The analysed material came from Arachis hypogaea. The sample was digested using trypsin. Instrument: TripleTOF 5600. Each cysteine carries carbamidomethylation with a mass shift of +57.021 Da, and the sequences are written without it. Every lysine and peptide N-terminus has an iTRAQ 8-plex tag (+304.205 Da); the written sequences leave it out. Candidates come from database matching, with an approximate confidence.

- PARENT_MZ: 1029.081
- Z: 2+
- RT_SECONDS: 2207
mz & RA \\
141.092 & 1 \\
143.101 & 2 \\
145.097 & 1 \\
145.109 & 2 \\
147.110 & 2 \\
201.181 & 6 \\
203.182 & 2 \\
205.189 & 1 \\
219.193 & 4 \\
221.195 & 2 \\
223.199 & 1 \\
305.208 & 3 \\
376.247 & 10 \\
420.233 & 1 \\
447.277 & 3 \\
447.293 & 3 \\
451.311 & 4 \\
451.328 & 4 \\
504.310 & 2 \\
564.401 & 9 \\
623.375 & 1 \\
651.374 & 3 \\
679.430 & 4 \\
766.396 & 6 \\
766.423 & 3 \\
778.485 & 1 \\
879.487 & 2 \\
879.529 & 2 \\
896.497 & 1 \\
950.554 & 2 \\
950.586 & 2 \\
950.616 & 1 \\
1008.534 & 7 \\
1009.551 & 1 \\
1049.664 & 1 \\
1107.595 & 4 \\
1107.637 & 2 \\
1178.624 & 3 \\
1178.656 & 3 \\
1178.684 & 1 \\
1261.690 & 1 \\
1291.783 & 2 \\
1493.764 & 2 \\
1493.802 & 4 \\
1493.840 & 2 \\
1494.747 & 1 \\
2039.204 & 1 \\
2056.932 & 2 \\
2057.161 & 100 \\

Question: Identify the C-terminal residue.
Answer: Lysine (K)

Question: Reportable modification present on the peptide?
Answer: Nope.

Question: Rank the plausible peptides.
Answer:
#1 AAGFDLEVATVDLK: very strong, 99%

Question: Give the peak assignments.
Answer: precursor+ at 2057.161, b_1+ at 376.247, y_2+ at 564.401, b_7+ at 1008.534, b_5+ at 766.396, y_1+ at 451.311, y_3+ at 679.430, b_8+ at 1107.595, b_2+ at 447.293, b_4+ at 651.374, b_9+ at 1178.624, b_6+ at 879.487, b_12+ at 1493.764, y_5+ at 879.529, b_3+ at 504.310, y_6+ at 950.586, y_9+ at 1291.783, y_4+ at 778.485, y_7+ at 1049.664, y_8+ at 1178.684, b_10-H2O+ at 1261.690

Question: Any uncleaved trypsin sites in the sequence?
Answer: No site was missed.